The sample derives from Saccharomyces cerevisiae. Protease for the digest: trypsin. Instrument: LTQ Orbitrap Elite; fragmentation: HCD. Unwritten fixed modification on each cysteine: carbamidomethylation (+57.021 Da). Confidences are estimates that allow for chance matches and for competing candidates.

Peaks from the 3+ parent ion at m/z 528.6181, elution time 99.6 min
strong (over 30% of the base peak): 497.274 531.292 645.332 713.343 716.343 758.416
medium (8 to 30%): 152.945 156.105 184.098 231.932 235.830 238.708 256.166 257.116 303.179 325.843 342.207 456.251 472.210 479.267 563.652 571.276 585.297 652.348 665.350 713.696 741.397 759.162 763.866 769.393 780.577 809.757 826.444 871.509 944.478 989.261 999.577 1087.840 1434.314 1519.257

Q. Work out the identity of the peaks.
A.
mz,ion
303.179,y2 +QR
531.292,y3 +K(succ)
645.332,y4 +N
758.416,y5 +L
871.509,y6 +I
999.577,y7 +Q
256.166,b3 +AAI
456.251,b5 +AE
585.297,b6 +E
713.343,b7 +Q
826.444,b8 +I
741.397,y5-NH3

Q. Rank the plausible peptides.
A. AAIAEEQILNK(succ)QR
P(correct): 99%

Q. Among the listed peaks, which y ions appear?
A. y2, y3, y4, y5, y6 and y7.